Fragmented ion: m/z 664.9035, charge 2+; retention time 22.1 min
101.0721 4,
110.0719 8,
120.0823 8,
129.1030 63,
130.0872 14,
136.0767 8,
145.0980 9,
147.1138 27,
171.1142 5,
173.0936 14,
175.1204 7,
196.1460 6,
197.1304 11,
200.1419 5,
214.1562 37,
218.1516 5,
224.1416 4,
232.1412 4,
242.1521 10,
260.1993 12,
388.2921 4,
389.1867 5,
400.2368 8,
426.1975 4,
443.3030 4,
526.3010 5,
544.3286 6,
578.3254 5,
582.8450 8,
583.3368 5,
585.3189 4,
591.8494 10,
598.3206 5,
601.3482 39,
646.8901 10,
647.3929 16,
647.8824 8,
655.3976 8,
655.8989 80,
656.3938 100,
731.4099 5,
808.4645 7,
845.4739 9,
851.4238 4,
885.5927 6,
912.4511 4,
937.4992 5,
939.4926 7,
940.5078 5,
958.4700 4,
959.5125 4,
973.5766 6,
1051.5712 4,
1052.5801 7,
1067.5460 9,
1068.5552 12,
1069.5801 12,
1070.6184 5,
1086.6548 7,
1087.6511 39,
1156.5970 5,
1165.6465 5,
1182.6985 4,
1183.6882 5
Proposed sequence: QISDLLRDKLK
Confidence: 99%
Competing matches: -
Mods: none; Chemical formula: C58H105N17O18; Monoisotopic mass: 1327.7823 Da; Precursor mass error: +7.6 ppm; Intensity explained: 61%; Bond coverage: 5 of 10; From protein: Alanine--tRNA ligase (alaS, A0A8S0WYL7); Location: 787-797; Observed mass: 1327.792 Da; Residues the ladder does not order: Q1-I2, S3-D4, L5-D8
Peaks accounted for:
147.11 y(1)
260.20 y(2)
388.29 y(3)
885.59 y(7)
443.30 y(7)^2
1087.65 y(9)
544.33 y(9)^2
242.15 b(2)
1182.70 b(10)
591.85 b(10)^2
129.10 y(1)-H2O
130.09 y(1)-NH3
1070.62 y(9)-NH3
224.14 b(2)-H2O
426.20 b(4)-H2O
808.46 b(7)-H2O
1052.58 b(9)-NH3
526.30 b(9)-H2O^2
1165.65 b(10)-NH3
582.85 b(10)-H2O^2
583.34 b(10)-NH3^2
101.07 a(1)
214.16 a(2)
655.90 precursor-H2O^2
656.39 precursor-NH3^2

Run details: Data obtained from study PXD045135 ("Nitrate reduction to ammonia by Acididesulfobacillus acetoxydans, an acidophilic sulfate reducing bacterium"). organism=Acididesulfobacillus acetoxydans. Protein digestion was performed with trypsin. Instrument and fragmentation method: Orbitrap Exploris 480, HCD.